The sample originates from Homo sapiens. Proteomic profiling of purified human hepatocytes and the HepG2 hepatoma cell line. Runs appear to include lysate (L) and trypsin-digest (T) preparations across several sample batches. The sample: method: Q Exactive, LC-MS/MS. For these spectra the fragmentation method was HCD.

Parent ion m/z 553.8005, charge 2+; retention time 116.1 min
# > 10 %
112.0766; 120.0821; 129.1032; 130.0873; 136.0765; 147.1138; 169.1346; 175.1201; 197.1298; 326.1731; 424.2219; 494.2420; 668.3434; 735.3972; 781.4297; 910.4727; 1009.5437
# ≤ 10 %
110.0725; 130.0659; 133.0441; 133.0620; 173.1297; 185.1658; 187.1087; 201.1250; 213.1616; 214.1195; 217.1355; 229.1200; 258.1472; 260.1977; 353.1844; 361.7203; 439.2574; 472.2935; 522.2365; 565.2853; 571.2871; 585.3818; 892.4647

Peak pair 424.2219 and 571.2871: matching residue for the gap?
The observed gap, 147.0652, agrees with the residue mass of phenylalanine (F), 147.0684.

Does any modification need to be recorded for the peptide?
Nope.

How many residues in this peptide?
Residue count: 10.

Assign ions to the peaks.
Imm-F (120.0821), y1-H2O+ (129.1032), y1-NH3+ (130.0873), Imm-Y (136.0765), y1+ (147.1138), a2+ (169.1346), b2+ (197.1298), int VE-CO (201.1250), int VE (229.1200), b3+ (326.1731), y4+ (424.2219), b4+ (439.2574), int PFGGY (522.2365), y5+ (571.2871), y6+ (668.3434), y7+ (781.4297), y8-H2O+ (892.4647), y8+ (910.4727), y9+ (1009.5437)

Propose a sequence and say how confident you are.
PVELPFGGYK (confidence 0.99)

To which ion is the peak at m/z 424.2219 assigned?
The peak at m/z 424.2219 comes from y4+, that is, the last 4 residues (GGYK), charge 1+.

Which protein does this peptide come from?
4-trimethylaminobutyraldehyde dehydrogenase (ALDH9A1, P49189), residues 452 to 461.

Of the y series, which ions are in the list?
y1, y4, y5, y6, y7, y8 and y9.

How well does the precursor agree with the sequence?
Against the calculated m/z of 553.7977, the error is +5.1 ppm.